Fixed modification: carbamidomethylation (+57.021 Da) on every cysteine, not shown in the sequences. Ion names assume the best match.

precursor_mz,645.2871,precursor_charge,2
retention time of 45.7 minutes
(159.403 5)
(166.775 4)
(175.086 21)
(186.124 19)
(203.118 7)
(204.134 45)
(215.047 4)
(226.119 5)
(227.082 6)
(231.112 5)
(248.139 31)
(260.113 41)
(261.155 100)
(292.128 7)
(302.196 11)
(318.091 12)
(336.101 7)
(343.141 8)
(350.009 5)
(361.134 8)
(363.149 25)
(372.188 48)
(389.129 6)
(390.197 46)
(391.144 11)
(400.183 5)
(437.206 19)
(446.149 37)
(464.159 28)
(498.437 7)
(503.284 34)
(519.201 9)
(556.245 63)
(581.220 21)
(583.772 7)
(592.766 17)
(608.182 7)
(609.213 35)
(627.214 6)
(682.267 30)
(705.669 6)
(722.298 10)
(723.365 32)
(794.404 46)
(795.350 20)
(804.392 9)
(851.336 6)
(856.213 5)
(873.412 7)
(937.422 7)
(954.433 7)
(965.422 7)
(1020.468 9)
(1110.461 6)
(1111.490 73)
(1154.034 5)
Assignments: no ion series assigned
First choice: none found

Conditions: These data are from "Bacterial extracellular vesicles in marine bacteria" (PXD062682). Seawater (~6 m) pre-filtered at 3 µm; cells collected on 0.22 µm filters; filtrate concentrated by tangential flow filtration (100 kDa), BEVs purified on an iodixanol gradient; proteins TCA-precipitated, reduced, alkylated, trypsin-digested; label-free LC-MS/MS on Q Exactive. Sample details: organism: marine metagenome; setting: surface seawater, about 6 m depth, South Pacific Ocean. Digest: trypsin. Tandem mass spectra were obtained on Q Exactive HF by means of HCD fragmentation.